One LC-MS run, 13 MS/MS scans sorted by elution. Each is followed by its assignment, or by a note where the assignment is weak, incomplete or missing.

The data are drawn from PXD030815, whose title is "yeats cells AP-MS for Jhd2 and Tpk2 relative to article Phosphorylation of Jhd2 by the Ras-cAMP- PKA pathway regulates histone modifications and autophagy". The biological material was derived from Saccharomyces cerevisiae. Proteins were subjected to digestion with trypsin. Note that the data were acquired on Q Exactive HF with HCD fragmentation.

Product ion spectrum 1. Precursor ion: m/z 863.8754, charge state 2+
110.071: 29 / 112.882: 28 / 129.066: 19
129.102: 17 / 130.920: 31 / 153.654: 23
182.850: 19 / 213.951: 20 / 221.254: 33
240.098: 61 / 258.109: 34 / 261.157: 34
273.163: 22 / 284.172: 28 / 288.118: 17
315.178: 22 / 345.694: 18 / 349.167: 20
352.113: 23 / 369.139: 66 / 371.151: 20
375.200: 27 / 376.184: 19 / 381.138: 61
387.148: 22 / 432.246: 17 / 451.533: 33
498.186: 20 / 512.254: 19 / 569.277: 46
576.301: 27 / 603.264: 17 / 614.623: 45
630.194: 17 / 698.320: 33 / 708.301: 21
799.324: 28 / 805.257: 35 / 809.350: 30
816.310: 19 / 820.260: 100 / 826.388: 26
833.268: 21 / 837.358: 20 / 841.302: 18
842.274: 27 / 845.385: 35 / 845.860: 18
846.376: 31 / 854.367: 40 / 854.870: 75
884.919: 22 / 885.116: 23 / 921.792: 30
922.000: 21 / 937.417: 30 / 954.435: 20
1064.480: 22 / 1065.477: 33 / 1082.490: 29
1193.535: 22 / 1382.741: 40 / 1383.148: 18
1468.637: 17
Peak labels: 110.071 -> imm(H); 129.102 -> y1-H2O; 240.098 -> b2-H2O; 258.109 -> b2; 261.157 -> y2; 369.139 -> b3-H2O; 375.200 -> y3; 387.148 -> b3; 498.186 -> b4-H2O; 512.254 -> y4; 569.277 -> y5; 698.320 -> y6; 809.350 -> y7-NH3; 826.388 -> y7; 854.367 -> precursor-H2O²⁺; 854.870 -> precursor-NH3²⁺; 937.417 -> y8-NH3; 954.435 -> y8; 1064.480 -> y9-H2O; 1065.477 -> y9-NH3; 1082.490 -> y9; 1193.535 -> y10-NH3; 1468.637 -> y12
Peptide call: EQEEQQQQEGHNNK with an M+1 precursor (confident)
Bonds covered: 10 of 13

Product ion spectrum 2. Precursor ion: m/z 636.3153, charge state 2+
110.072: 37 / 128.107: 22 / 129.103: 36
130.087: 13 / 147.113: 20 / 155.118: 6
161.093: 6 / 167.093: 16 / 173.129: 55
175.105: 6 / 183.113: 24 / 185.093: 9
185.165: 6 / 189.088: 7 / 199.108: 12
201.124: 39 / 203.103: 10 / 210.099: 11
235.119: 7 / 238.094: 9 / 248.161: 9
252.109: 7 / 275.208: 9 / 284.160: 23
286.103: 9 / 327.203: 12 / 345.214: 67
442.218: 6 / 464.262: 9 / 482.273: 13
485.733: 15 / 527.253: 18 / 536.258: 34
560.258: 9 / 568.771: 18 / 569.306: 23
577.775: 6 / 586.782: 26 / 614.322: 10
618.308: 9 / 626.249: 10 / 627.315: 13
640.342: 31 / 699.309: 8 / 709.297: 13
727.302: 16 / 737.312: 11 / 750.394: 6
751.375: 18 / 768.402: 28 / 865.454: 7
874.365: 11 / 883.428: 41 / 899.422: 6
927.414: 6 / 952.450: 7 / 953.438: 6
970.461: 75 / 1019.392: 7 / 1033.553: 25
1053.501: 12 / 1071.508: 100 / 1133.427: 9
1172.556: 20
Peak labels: 110.072 -> imm(H); 129.103 -> y1-H2O; 130.087 -> y1-NH3; 147.113 -> y1; 161.093 -> internal-TS-CO; 173.129 -> a2; 183.113 -> b2-H2O; 185.093 -> internal-TT-H2O; 189.088 -> internal-TS; 199.108 -> internal-PT; 201.124 -> b2; 203.103 -> internal-TT; 235.119 -> internal-HP; 248.161 -> y2; 284.160 -> b3-H2O; 327.203 -> y3-H2O; 345.214 -> y3; 442.218 -> y8²⁺; 464.262 -> y4-H2O; 482.273 -> y4; 485.733 -> y9²⁺; 527.253 -> y10-H2O²⁺; 536.258 -> y10²⁺; 569.306 -> y5; 577.775 -> y11-H2O²⁺; 586.782 -> y11²⁺; 627.315 -> precursor-H2O²⁺; 640.342 -> y6; 750.394 -> y7-H2O; 751.375 -> y7-NH3; 768.402 -> y7; 883.428 -> y8; 899.422 -> a9; 927.414 -> b9; 952.450 -> y9-H2O; 953.438 -> y9-NH3; 970.461 -> y9; 1053.501 -> y10-H2O; 1071.508 -> y10; 1172.556 -> y11
Peptide call: VTTSDQASHPTK (confident)
Bonds covered: 11 of 11

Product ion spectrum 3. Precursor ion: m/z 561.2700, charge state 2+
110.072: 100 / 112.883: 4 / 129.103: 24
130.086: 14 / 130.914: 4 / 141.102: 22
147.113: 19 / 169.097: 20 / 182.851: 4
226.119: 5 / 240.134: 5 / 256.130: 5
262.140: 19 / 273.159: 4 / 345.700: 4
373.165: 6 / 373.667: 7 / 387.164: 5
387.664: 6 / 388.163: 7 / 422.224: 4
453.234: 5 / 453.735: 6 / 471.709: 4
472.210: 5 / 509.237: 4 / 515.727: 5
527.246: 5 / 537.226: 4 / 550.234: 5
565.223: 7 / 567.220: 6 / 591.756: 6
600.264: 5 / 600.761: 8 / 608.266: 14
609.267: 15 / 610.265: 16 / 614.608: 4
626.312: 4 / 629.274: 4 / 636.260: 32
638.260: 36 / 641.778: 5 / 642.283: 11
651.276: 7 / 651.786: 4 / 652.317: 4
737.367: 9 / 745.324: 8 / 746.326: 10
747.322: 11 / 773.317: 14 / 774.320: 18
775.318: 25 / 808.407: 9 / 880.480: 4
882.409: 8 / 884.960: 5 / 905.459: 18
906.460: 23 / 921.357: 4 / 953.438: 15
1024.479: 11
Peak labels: 129.103 -> y1-H2O; 130.086 -> y1-NH3; 141.102 -> a2; 147.113 -> y1; 169.097 -> b2; 240.134 -> b3; 422.224 -> y4; 652.317 -> y6; 882.409 -> y8; 953.438 -> y9; 1024.479 -> y10
Peptide call: PAATETETSSK (confident)
Bonds covered: 6 of 10

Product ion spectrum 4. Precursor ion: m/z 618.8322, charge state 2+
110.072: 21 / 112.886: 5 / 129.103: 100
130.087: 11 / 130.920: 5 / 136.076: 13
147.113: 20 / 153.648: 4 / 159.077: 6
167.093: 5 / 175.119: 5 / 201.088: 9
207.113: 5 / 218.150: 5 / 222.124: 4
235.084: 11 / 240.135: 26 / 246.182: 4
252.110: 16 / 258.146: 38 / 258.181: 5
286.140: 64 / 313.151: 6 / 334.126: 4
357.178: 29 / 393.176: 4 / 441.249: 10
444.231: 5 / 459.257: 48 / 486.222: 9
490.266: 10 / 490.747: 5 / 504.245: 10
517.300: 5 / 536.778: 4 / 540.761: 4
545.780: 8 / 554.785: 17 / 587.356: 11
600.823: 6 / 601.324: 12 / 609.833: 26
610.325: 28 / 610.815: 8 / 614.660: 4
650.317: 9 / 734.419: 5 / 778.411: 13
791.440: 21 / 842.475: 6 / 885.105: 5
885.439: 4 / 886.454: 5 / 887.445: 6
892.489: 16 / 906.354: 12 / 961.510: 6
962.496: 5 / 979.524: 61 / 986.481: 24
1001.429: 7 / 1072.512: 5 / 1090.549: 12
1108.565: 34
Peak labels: 129.103 -> y1-H2O; 130.087 -> y1-NH3; 147.113 -> y1; 159.077 -> internal-TG; 218.150 -> y2; 240.135 -> b2-H2O; 258.146 -> b2; 313.151 -> internal-PGSA; 393.176 -> internal-STGF; 441.249 -> y5-H2O; 459.257 -> y5; 486.222 -> b5-NH3; 490.266 -> y10²⁺; 536.778 -> b11-H2O²⁺; 545.780 -> b11²⁺; 554.785 -> y11²⁺; 587.356 -> y6; 609.833 -> precursor-H2O²⁺; 610.325 -> precursor-NH3²⁺; 650.317 -> b6; 734.419 -> y7; 778.411 -> b7; 791.440 -> y8; 892.489 -> y9; 961.510 -> y10-H2O; 962.496 -> y10-NH3; 979.524 -> y10; 1090.549 -> b11; 1108.565 -> y11
Peptide call: KESTGFKPGSAK (confident)
Bonds covered: 9 of 11

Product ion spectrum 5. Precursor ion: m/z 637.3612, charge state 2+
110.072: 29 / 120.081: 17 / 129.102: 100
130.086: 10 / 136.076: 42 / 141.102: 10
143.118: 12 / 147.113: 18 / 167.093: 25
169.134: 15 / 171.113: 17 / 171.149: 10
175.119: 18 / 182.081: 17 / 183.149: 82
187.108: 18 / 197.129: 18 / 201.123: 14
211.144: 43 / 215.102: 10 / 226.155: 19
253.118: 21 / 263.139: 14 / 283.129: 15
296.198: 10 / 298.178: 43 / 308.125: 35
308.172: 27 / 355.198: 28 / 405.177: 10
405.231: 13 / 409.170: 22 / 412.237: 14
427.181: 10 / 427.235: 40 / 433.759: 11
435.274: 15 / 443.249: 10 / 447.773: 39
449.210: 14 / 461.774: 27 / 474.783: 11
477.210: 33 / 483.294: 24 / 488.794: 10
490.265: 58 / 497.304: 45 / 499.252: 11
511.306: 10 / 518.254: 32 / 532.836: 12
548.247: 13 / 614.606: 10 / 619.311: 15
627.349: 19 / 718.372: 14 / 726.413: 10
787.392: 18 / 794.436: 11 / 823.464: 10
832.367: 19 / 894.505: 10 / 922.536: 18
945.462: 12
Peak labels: 136.076 -> imm(Y); 182.081 -> y1; 226.155 -> b2; 253.118 -> y2; 412.237 -> b8²⁺; 461.774 -> b9²⁺; 499.252 -> b5; 511.306 -> b10²⁺; 627.349 -> b6; 823.464 -> b8; 922.536 -> b9
Peptide call: KPTDGKPVVVAY (fairly confident)
Bonds covered: 7 of 11

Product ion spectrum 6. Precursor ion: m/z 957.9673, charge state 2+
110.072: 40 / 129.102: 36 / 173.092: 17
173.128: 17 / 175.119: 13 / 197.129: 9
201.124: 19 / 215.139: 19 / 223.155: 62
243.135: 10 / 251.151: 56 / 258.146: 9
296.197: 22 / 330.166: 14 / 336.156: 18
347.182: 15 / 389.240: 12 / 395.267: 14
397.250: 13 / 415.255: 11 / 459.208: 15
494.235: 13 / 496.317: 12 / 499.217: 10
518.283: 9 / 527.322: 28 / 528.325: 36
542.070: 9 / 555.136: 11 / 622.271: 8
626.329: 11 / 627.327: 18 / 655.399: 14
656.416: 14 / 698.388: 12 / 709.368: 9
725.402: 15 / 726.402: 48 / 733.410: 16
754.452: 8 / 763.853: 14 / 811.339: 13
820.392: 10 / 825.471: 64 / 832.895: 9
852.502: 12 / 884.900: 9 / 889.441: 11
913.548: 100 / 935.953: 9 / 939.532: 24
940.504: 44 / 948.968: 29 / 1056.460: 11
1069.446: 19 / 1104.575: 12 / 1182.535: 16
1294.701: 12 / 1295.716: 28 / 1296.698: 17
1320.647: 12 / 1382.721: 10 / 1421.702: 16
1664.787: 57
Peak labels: 110.072 -> imm(H); 129.102 -> y1-H2O; 223.155 -> a2; 251.151 -> b2; 258.146 -> y2-H2O; 330.166 -> internal-EIS; 347.182 -> b3-H2O; 389.240 -> y3; 459.208 -> internal-EEIS; 494.235 -> b4; 518.283 -> y4; 733.410 -> y6; 763.853 -> b13²⁺; 820.392 -> b14²⁺; 832.895 -> y14²⁺; 889.441 -> y15²⁺; 948.968 -> precursor-H2O²⁺; 1069.446 -> b9; 1104.575 -> y9; 1182.535 -> b10; 1320.647 -> y11; 1421.702 -> y12; 1664.787 -> y14
Peptide call: HINETTDEEISKELEK (confident)
Bonds covered: 10 of 15

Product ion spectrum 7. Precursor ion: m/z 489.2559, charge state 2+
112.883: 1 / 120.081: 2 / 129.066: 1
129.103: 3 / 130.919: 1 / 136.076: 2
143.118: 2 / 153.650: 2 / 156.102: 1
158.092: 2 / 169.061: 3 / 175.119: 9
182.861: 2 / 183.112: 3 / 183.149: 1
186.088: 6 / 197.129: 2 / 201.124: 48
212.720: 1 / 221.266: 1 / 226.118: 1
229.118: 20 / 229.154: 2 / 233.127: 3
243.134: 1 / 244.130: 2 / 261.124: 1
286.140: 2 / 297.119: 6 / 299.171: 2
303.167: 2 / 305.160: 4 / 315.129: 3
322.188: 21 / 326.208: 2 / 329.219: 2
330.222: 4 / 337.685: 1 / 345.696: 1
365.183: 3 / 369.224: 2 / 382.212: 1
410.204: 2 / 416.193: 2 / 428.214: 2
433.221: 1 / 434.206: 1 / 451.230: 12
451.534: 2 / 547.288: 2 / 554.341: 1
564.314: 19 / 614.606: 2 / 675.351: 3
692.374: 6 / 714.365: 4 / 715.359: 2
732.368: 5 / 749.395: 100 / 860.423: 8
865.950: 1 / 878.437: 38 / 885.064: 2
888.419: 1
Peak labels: 120.081 -> imm(F); 158.092 -> y1-NH3; 175.119 -> y1; 186.088 -> internal-GQ; 201.124 -> a2; 229.118 -> b2; 243.134 -> internal-LE; 286.140 -> b3; 297.119 -> internal-EGQ-H2O; 299.171 -> internal-GQL; 305.160 -> y2-NH3; 315.129 -> internal-EGQ; 322.188 -> y2; 337.685 -> y5-H2O²⁺; 428.214 -> internal-EGQL; 433.221 -> y3-H2O; 434.206 -> y3-NH3; 451.230 -> y3; 547.288 -> y4-NH3; 564.314 -> y4; 675.351 -> y5-NH3; 692.374 -> y5; 732.368 -> y6-NH3; 749.395 -> y6; 860.423 -> y7-H2O; 878.437 -> y7
Peptide call: VEGQLEFR (confident)
Bonds covered: 7 of 7

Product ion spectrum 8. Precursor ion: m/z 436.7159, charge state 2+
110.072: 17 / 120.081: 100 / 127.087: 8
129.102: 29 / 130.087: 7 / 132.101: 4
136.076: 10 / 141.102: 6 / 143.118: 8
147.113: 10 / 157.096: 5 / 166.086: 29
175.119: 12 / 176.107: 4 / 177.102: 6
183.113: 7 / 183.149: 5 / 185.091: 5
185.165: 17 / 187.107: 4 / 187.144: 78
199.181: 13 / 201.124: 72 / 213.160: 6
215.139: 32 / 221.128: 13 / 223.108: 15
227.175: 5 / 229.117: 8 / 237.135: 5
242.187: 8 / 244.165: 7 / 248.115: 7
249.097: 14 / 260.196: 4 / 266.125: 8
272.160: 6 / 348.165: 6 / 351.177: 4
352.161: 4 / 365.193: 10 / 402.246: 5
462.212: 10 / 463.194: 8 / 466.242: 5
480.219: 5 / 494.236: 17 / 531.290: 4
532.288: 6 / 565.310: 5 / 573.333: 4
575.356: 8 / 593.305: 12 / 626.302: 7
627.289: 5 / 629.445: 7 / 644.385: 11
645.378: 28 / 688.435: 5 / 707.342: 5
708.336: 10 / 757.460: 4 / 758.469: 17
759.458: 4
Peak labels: 110.072 -> imm(H); 120.081 -> imm(F); 166.086 -> y1; 201.124 -> a2; 229.117 -> b2; 351.177 -> internal-HVN; 365.193 -> internal-QHV; 466.242 -> a4; 494.236 -> b4; 565.310 -> a5; 593.305 -> b5; 627.289 -> y5-NH3; 707.342 -> b6
Peptide call: DLQHVNF (tentative)

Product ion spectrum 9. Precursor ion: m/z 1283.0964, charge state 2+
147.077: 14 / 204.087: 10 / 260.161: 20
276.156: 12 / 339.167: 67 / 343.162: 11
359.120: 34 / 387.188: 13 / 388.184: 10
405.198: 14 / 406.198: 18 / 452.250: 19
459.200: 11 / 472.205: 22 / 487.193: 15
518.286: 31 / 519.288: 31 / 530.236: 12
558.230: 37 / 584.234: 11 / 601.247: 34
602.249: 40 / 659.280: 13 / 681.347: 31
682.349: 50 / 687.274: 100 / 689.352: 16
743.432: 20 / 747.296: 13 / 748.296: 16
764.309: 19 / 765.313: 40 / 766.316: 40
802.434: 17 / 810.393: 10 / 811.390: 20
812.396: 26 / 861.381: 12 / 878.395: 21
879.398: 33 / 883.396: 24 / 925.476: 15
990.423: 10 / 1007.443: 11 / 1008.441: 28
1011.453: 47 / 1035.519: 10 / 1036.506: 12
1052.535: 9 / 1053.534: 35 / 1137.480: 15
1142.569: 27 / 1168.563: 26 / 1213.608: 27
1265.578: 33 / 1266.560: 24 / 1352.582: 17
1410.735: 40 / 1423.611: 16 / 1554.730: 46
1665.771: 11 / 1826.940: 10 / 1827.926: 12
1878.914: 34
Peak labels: 359.120 -> internal-NDE; 459.200 -> a4; 472.205 -> internal-NDEL; 487.193 -> b4; 530.236 -> a5; 558.230 -> b5; 659.280 -> a6; 687.274 -> b6; 689.352 -> y6; 766.316 -> b7-H2O; 802.434 -> y7; 883.396 -> b8; 1011.453 -> b9; 1142.569 -> y10; 1213.608 -> y11; 1352.582 -> b12; 1423.611 -> b13; 1554.730 -> y14; 1665.771 -> y15-NH3; 1878.914 -> y17
Peptide call: AYDHAEPVQPEDAPQDIANDELK (fairly confident)
Bonds covered: 9 of 22

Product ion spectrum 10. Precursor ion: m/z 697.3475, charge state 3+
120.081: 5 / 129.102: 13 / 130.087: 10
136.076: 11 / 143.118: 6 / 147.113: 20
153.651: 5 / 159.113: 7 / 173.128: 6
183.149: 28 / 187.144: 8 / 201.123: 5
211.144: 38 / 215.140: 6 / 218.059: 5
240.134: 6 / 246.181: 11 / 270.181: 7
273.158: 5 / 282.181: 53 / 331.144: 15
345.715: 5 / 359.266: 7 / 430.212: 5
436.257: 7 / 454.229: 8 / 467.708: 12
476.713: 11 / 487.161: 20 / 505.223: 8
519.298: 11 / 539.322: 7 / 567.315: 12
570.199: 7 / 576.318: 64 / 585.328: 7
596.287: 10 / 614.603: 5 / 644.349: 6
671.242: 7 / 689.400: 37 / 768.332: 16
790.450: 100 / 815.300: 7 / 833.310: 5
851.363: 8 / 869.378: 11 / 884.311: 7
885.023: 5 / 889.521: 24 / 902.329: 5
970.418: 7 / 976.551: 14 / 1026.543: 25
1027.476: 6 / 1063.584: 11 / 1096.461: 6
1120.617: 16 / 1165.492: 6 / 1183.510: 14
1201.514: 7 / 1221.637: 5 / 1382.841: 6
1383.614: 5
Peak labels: 129.102 -> y1-H2O; 130.087 -> y1-NH3; 147.113 -> y1; 173.128 -> internal-VT-CO; 183.149 -> a2; 187.144 -> internal-TL-CO; 201.123 -> internal-VT; 211.144 -> b2; 215.140 -> internal-TL; 218.059 -> internal-GC(+57.02); 246.181 -> y2; 282.181 -> b3; 331.144 -> internal-LGC(+57.02); 359.266 -> y3; 430.212 -> internal-GC(+57.02)LV; 436.257 -> b5; 487.161 -> internal-PGC(+57.02)GD; 519.298 -> y4; 576.318 -> y5; 596.287 -> b6; 689.400 -> y6; 768.332 -> b8; 790.450 -> y7; 851.363 -> b9-H2O; 869.378 -> b9; 889.521 -> y8; 970.418 -> b10; 976.551 -> y9; 1063.584 -> y10; 1096.461 -> b12-H2O; 1120.617 -> y11; 1183.510 -> b13-H2O; 1201.514 -> b13; 1221.637 -> y12; 1383.614 -> b15-H2O
Peptide call: PLAPGC(+57.02)GDTTGSSVTLGC(+57.02)LVK (confident)
Bonds covered: 17 of 20

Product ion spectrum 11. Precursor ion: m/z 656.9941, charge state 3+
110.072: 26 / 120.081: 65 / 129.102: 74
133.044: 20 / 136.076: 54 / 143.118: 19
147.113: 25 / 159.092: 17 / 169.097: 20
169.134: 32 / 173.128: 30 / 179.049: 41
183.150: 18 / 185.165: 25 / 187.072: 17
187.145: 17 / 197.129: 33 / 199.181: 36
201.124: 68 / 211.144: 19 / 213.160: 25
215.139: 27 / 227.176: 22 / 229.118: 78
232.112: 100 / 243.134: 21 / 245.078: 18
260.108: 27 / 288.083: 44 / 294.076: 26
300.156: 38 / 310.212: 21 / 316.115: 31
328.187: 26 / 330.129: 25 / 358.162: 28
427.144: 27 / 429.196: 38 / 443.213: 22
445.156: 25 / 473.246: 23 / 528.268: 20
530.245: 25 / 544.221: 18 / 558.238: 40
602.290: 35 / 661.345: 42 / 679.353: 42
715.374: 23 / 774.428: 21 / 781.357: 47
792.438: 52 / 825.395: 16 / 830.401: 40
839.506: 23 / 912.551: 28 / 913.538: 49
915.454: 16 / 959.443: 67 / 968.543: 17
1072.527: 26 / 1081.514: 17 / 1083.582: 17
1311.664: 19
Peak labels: 110.072 -> imm(H); 129.102 -> y1-H2O; 133.044 -> a1; 147.113 -> y1; 187.145 -> y3²⁺; 232.112 -> a2; 260.108 -> b2; 839.506 -> y7; 968.543 -> y8; 1083.582 -> y9; 1311.664 -> y11
Peptide call: C(+57.02)VADIVNNDESIEHLLK (fairly confident)
Bonds covered: 7 of 16

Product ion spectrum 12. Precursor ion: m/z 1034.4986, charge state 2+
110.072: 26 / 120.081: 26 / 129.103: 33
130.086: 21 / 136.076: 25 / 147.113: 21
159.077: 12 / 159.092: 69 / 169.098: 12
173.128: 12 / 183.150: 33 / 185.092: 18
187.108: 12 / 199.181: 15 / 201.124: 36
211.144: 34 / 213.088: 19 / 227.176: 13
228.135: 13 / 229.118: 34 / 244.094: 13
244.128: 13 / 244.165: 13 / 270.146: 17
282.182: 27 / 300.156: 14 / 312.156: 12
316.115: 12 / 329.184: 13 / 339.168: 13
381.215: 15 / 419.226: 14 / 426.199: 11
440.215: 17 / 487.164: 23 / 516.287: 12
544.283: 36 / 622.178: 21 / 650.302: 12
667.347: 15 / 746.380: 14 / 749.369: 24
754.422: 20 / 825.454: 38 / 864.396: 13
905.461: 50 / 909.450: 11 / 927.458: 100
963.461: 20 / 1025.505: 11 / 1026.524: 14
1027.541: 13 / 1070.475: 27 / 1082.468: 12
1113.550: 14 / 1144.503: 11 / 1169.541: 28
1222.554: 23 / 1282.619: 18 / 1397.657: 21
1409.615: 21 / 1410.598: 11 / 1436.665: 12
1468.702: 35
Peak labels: 110.072 -> imm(H); 199.181 -> a2; 227.176 -> b2; 864.396 -> y15²⁺; 1025.505 -> precursor-H2O²⁺; 1070.475 -> y9; 1169.541 -> y10; 1282.619 -> y11; 1397.657 -> y12; 1468.702 -> y13
Peptide call: LINC(+57.02)VADIVNNDESIEHL (leaning)

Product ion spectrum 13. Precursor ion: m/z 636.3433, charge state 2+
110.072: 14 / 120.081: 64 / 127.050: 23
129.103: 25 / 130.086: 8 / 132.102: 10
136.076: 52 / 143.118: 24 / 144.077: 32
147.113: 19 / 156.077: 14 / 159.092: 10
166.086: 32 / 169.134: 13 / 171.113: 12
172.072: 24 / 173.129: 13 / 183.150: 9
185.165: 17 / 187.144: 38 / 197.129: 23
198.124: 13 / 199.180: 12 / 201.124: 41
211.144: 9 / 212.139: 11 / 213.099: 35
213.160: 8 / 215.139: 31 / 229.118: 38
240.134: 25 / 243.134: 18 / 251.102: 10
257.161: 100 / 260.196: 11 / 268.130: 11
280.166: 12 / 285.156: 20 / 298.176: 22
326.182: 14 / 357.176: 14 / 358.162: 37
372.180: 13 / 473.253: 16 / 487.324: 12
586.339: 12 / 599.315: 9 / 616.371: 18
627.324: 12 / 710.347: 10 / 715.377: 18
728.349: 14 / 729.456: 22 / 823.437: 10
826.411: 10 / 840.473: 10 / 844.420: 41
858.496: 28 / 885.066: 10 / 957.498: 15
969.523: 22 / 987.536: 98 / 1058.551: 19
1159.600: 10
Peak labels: 129.103 -> y1-H2O; 130.086 -> y1-NH3; 144.077 -> a1; 147.113 -> y1; 172.072 -> b1; 257.161 -> a2; 260.196 -> y2; 268.130 -> b2-NH3; 285.156 -> b2; 357.176 -> internal-LEN; 487.324 -> y4; 616.371 -> y5; 729.456 -> y6; 858.496 -> y7; 969.523 -> y8-H2O; 987.536 -> y8
Peptide call: (+57.02)-NIEELENLLK (leaning)